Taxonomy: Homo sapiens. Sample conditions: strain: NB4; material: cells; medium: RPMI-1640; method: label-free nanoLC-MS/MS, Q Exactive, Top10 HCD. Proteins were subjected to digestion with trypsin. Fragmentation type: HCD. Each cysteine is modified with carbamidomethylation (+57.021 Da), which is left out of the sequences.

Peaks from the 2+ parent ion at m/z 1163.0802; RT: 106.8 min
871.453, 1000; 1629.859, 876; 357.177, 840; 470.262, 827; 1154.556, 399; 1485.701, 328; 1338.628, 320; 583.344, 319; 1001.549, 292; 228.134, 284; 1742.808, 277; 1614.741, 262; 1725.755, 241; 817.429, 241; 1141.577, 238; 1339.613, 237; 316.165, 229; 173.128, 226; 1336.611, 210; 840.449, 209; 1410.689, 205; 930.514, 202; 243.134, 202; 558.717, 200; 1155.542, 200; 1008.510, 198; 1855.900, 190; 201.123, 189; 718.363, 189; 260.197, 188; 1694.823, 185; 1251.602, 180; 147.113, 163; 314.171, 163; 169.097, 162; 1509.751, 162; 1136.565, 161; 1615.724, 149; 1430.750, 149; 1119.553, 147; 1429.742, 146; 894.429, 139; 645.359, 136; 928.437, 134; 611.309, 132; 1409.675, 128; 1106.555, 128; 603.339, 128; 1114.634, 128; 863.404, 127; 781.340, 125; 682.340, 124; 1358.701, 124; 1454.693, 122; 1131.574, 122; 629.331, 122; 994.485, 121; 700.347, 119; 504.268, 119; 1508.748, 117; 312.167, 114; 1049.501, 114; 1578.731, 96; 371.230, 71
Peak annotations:
y1+ +K 147.113
y2+ +I 260.197
y6+ 645.359
y8+ +PE 871.453
y9+ +H 1008.510
y10+ +Q 1136.565
y11+ +D 1251.602
y12+ +S 1338.628
y13+ +F 1485.701
y14+ +E 1614.741
y15+ +Q 1742.808
y16+ +L 1855.900
y16++ 928.437
y18++ +EL 1049.501
b2+ +[Carbamyl]-AI 228.134
b3+ +E 357.177
b4+ +L 470.262
b5+ +L 583.344
b7+ +QE 840.449
b12+ 1454.693
y3-H2O+ 371.230
y10-NH3+ 1119.553
y15-NH3+ 1725.755
parent-NH3++ 1154.556
internal IE 243.134
internal AEI 314.171
Best candidate: [Carbamyl]-AIELLQEFSDQHPENAAEIK
Confidence: 0.90
Modifications: carbamylation on the N-terminus | Formula: C101H157N27O36 | Backbone bonds with an ion: 14 of 19 | From protein: Signal recognition particle subunit SRP72 (SRP72, O76094) | Organism: Homo sapiens | Observed mass: 2324.146 Da | Residues the ladder does not order: A1-I2, P13-E14, N15-E18